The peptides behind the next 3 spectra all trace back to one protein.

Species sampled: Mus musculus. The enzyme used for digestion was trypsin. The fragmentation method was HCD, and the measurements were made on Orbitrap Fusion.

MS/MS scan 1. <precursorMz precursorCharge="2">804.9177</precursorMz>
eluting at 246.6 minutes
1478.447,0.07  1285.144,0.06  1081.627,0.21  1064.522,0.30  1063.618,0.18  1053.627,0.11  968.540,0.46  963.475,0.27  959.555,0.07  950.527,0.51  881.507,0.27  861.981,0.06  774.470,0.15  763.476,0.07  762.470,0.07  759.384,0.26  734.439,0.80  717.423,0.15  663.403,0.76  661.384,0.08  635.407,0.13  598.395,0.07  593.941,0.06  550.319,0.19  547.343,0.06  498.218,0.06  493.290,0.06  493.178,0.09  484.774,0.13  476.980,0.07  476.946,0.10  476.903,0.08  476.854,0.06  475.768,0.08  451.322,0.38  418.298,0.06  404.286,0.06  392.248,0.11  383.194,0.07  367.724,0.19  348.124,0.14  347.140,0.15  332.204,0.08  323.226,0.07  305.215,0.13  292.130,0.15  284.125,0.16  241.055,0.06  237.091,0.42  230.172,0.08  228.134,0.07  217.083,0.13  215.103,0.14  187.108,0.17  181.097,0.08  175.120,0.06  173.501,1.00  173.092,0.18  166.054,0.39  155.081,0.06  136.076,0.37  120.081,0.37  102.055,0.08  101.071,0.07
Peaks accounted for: {"101.07": "imm(Q)", "102.06": "y1-64", "120.08": "imm(F)", "136.08": "imm(Y)", "166.05": "y1", "173.09": "y2-64", "237.09": "y2", "292.13": "internal-YQ", "305.22": "cleaved tag", "347.14": "y3-18", "348.12": "y3-17", "392.25": "b1", "550.32": "b3", "635.41": "a4", "663.40": "b4", "734.44": "b5", "881.51": "b6", "950.53": "b7-18", "968.54": "b7", "1053.63": "a8", "1063.62": "b8-18", "1081.63": "b8"}
Suggested sequence: (+304.21)-STGLAFSLYQAM(+15.99), secure, 99%

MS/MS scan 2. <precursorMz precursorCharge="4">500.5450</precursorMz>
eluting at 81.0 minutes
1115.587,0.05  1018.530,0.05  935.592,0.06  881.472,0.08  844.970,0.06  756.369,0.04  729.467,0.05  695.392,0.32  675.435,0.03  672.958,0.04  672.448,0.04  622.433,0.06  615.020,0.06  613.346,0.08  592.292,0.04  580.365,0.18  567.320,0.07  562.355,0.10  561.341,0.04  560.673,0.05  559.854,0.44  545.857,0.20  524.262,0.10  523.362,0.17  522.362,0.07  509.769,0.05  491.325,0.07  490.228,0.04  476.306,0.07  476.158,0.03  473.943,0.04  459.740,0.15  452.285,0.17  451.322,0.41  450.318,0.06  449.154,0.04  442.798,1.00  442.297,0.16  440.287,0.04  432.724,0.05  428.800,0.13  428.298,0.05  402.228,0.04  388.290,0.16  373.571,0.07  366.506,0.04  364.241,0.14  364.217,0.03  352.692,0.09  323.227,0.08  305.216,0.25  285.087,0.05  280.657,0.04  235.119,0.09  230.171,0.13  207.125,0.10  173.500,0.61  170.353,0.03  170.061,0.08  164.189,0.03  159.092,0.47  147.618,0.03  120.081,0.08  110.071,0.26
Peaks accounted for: {"110.07": "imm(H)", "120.08": "imm(F)", "159.09": "imm(W)", "207.13": "internal-PH-28", "235.12": "internal-PH", "305.22": "cleaved tag", "373.57": "b4^3+", "432.72": "y4-17^2+", "442.80": "b2^2+", "451.32": "y1", "452.29": "b1", "473.94": "b6^3+", "491.33": "b3^2+", "509.77": "y5^2+", "559.85": "b4^2+", "562.36": "y2-18", "580.37": "y2", "695.39": "y3", "881.47": "y4", "1018.53": "y5", "1115.59": "y6"}
Suggested sequence: (+304.21)-FK(+304.21)PHWDEK(+304.21), secure, 99%

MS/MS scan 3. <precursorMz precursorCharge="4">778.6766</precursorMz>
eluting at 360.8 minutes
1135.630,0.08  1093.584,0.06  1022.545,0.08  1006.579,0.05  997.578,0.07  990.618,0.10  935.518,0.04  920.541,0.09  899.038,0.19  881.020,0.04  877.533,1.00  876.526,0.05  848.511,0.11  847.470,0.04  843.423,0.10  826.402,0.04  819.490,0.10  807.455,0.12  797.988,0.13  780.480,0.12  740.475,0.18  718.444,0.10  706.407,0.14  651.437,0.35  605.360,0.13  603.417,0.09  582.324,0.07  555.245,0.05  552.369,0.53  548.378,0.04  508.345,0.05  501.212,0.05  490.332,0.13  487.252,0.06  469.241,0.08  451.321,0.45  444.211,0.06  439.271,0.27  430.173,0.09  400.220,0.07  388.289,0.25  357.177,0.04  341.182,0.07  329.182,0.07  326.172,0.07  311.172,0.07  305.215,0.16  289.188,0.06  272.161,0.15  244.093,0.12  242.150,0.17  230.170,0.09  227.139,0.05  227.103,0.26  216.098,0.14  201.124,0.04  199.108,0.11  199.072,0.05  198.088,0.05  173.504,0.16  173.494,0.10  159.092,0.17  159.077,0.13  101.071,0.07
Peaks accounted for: {"101.07": "imm(Q)", "159.08": "b2", "159.09": "imm(W)", "198.09": "internal-QS-18", "199.11": "internal-PE-28", "201.12": "internal-SI", "216.10": "internal-QS", "227.10": "internal-PE", "242.15": "internal-LQ", "244.09": "internal-NE", "272.16": "b3", "305.22": "cleaved tag", "311.17": "internal-LQS-18", "326.17": "internal-PEV", "329.18": "internal-LQS", "357.18": "internal-INE", "400.22": "b4", "430.17": "internal-NEW", "439.27": "y5^2+", "444.21": "internal-SINE", "451.32": "y1", "469.24": "b5-18", "487.25": "b5", "490.33": "internal-GK(+304.21)", "501.21": "internal-NEWA", "552.37": "y2", "582.32": "b6-18", "603.42": "internal-GK(+304.21)L", "605.36": "internal-DGK(+304.21)", "651.44": "y3", "706.41": "internal-TDGK(+304.21)", "718.44": "internal-DGK(+304.21)L", "740.48": "y8^2+", "780.48": "y4", "797.99": "y9^2+", "826.40": "b8-17", "843.42": "b8", "848.51": "y10^2+", "877.53": "y5", "899.04": "y11^2+", "990.62": "y6", "997.58": "y13-18^2+", "1006.58": "y13^2+"}
Suggested sequence: SALQSINEWASQTTDGK(+304.21)LPEVTK(+304.21), secure, 99%

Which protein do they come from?
Serpin H1 (Serpinh1, P19324).

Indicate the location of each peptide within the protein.
STGLAFSLYQAM (46-57), SALQSINEWASQTTDGKLPEVTK (167-189), FKPHWDEK (205-212).

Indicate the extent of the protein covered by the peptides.
Coverage: 43 of 417 residues, 10%.